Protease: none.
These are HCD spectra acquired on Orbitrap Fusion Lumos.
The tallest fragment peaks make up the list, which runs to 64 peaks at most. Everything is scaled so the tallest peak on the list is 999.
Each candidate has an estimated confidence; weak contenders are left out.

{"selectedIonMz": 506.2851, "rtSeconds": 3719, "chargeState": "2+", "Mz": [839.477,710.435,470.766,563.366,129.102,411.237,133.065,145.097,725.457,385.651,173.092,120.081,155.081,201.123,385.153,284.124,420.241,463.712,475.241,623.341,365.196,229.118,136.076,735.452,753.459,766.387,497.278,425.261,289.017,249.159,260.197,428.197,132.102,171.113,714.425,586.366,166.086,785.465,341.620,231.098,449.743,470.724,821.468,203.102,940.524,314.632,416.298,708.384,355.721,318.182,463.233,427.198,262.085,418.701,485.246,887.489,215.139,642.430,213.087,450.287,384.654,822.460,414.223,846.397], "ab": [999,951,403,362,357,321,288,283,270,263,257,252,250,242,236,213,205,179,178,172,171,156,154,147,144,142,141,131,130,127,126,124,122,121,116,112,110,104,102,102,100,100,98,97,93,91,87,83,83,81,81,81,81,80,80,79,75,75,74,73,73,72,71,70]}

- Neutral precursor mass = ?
  1010.556 Da [(m/z − 1.00728) × 2].

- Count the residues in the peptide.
  8 residues.

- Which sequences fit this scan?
  ATEFFRKL - 99%

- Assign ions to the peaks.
  132.10 [y1]; 260.20 [y2]; 416.30 [y3]; 563.37 [y4]; 710.44 [y5]; 355.72 [y5(2+)]; 839.48 [y6]; 420.24 [y6(2+)]; 940.52 [y7]; 470.77 [y7(2+)]; 173.09 [b2]; 821.47 [y6-18]; 411.24 [y6-18(2+)]; 155.08 [b2-18]; 284.12 [b3-18]; 145.10 [a2]; 497.28 [precursor-18(2+)]; 203.10 [internal-TE-28]; 213.09 [internal-TE-18]; 231.10 [internal-TE]; 120.08 [imm. F]

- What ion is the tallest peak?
  m/z 839.477: y6, the last 6 residues (EFFRKL), charge 1+.

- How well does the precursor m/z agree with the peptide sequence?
  +0.7 ppm, based on a calculated m/z of 506.2847.

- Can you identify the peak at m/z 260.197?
  m/z 260.197, ion y2, the last 2 residues (KL), charge 1+.

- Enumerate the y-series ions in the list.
  y1, y2, y3, y4, y5, y6 and y7.